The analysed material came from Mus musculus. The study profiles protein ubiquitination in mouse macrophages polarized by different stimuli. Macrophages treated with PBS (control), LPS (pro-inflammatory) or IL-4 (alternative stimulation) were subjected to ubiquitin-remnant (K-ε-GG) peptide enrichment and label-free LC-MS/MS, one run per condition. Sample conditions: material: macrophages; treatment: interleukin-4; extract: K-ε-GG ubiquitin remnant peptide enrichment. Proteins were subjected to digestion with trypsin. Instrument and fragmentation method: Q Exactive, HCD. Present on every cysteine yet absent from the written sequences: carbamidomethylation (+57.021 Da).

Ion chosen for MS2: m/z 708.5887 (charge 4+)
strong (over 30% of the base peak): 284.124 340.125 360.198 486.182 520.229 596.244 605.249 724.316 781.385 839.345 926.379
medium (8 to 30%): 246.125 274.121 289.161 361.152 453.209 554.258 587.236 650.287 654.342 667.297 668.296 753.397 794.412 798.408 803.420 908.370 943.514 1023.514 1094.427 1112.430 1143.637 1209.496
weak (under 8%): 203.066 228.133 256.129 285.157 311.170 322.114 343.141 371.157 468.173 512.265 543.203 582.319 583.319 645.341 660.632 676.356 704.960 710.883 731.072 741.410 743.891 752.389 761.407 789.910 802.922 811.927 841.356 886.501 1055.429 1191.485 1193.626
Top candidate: DSHITNLK[+114.0429]GLNLTTPGESDGFCANR
Reliability: confident
Also possible: none found
PTMs: a diglycine remnant of ubiquitin on K8; Chemical formula: C117H187N37O43S; Matched intensity: 80%; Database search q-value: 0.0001; Source protein: Coronin-7 (Coro7, Q9D2V7); Location: 481-505; Species: Mus musculus; Order not fixed by the main ion series: D1-S2, G9-L10, N24-R25
Peak annotations: y(4) 520.229, y(6) 724.316, y(11)^2+ 605.249, y(8) 926.379, y(11)-H2O^2+ 596.244, y(7) 839.345, int PGE 284.124, b(7) 781.385, b(3) 340.125, y(3) 360.198, int PGESD 486.182, b(6) 668.296, y(5) 667.297, b(4) 453.209, y(11) 1209.496, y(10) 1112.430, b(14)-NH3^2+ 803.420, b(8) 1023.514, y(10)-H2O 1094.427, b(5) 554.258, y(2) 289.161, y(8)-H2O 908.370, b(11)^2+ 654.342, b(6)-H2O 650.287, b(12)^2+ 710.883, b(8)^2+ 512.265, b(13)^2+ 761.407, b(14)-H2O^2+ 802.922, y(11)-H2O 1191.485, int PGES 371.157, int NL 228.133, int GLN 285.157, b(3)-H2O 322.114, b(2) 203.066, int TPG 256.129, int PGESDG 543.203, b(11)-H2O^2+ 645.341, b(14)^2+ 811.927, b(10) 1193.626, y(9) 1055.429, b(13)-H2O^2+ 752.389